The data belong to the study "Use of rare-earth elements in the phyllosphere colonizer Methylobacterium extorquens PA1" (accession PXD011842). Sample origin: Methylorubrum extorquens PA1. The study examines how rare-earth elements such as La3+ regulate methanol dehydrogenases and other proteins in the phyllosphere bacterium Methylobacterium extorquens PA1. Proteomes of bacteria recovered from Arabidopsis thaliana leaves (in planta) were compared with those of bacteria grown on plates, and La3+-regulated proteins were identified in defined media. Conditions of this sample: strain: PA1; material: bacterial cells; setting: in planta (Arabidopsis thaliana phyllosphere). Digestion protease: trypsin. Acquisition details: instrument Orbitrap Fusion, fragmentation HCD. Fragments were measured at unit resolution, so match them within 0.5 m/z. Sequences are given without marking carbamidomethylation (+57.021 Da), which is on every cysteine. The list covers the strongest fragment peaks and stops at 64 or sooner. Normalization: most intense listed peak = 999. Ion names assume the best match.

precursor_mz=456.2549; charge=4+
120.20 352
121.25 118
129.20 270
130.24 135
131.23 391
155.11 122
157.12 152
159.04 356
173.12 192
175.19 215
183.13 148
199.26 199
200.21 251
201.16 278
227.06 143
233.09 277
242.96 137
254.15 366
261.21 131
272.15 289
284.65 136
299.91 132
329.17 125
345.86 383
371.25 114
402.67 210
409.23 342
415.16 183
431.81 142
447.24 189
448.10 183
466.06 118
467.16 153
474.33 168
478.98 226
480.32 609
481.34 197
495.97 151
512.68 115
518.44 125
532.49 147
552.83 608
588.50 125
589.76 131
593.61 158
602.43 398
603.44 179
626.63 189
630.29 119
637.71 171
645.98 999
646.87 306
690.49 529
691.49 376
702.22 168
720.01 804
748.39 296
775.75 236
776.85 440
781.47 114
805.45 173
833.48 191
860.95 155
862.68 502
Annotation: 175.19 -> y1+, 409.23 -> y3+, 480.32 -> y4+, 690.49 -> y6+, 345.86 -> y6++, 805.45 -> y7+, 862.68 -> y8+, 495.97 -> y9++, 552.83 -> y11++, 602.43 -> y12++, 645.98 -> y13++, 159.04 -> b2+, 532.49 -> b5+, 157.12 -> y1-H2O+, 131.23 -> a2+, 254.15 -> y2-H2O+ or b3-H2O+, 272.15 -> y2+ or b3+, 120.20 -> imm F, 481.34 -> y4+ isotope
Top hit: ASLLFSVGGKGDPLAHPR
Confidence: 99%
Other contenders: -
Mods: none
Error: +0.4 ppm
Explained intensity: 45%
Backbone bonds with an ion: 11 of 17
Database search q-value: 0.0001
Observed mass: 1820.990 Da